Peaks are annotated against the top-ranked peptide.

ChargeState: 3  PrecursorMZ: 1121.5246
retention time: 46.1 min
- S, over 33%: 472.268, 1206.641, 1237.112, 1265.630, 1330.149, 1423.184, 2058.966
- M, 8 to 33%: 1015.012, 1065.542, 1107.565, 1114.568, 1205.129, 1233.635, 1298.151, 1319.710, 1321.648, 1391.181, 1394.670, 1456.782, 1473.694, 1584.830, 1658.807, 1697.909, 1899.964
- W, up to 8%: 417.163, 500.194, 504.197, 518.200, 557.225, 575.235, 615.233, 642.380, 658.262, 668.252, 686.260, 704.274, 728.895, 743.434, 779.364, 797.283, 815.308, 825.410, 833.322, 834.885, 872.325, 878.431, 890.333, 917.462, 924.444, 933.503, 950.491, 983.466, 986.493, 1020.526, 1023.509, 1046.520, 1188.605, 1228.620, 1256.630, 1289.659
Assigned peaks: 417.16 [b4], 472.27 [y4], 500.19 [b5-H2O], 518.20 [b5], 557.23 [b6-H2O], 575.24 [b6], 642.38 [y6], 686.26 [b7-H2O], 704.27 [b7], 728.90 [y13++], 743.43 [y7], 815.31 [b8-H2O], 833.32 [b8], 872.33 [b9-H2O], 890.33 [b9], 933.50 [y8], 950.49 [y17++], 1015.01 [y18++], 1020.53 [y9], 1065.54 [y19++], 1107.57 [y10], 1188.61 [y21++], 1206.64 [y11], 1228.62 [y22-NH3++], 1233.64 [y23-CH4SO++], 1237.11 [y22++], 1256.63 [y23-H2O++], 1265.63 [y23++], 1298.15 [y24-CH4SO++], 1319.71 [y12], 1321.65 [y24-NH3++], 1330.15 [y24++], 1391.18 [y26-CH4SO++], 1394.67 [y25++], 1423.18 [y26++], 1456.78 [y13], 1473.69 [y27++], 1584.83 [y14], 1697.91 [y15], 1899.96 [y17]
Possible sequences:
#1 AESETGEEGPM[+15.9949]VTESDIQHIVSSW[+3.9949]TGIPVEK (85%)
Intensity explained: 84%
Backbone bonds with an ion: 21 of 30
Source protein: Chaperone protein ClpC1, chloroplastic (CLPC1, Q9FI56)
Location: 560-590
Taxon: Arabidopsis thaliana

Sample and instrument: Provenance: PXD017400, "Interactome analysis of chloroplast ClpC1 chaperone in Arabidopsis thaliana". The biological material was derived from Arabidopsis thaliana. Sample conditions: material: rosette leaf, StrepTactin affinity eluate. Digest: trypsin. Instrument used: Q Exactive.